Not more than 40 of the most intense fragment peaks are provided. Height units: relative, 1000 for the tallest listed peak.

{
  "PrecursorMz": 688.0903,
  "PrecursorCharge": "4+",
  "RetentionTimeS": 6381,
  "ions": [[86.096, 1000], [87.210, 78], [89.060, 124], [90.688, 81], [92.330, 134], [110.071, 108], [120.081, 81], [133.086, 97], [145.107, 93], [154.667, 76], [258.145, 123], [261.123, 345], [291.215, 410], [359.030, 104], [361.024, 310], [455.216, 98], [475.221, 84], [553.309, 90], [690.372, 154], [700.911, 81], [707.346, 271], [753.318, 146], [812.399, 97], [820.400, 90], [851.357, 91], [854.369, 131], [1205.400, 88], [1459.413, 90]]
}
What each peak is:
291.22: y1 +K(itraq4)
553.31: y3 +FD
690.37: y4 +H
753.32: b5
854.37: b6 +T
258.15: int(SVA)
261.12: int(PY)
86.10: immonium L/I
110.07: immonium H
120.08: immonium F
Shortlist:
  (itraq4)-YSNEDTLSVALPYFWEHFDK(itraq4) 90%
Molecular formula: C124[13C]6H181N27[15N]2O37
Calculated monoisotopic mass: 2748.3315 Da
Error: +0.2 ppm
Intensity explained: 55%
Bond coverage: 5 of 19
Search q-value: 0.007
Measured neutral mass: 2748.332 Da

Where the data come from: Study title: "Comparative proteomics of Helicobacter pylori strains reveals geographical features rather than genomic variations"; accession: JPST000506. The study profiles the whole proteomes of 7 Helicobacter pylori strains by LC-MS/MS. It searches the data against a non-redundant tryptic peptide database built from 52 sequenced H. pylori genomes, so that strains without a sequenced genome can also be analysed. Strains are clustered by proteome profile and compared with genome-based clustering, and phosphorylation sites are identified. The sample: organism: Helicobacter pylori. Proteolysis was carried out with trypsin.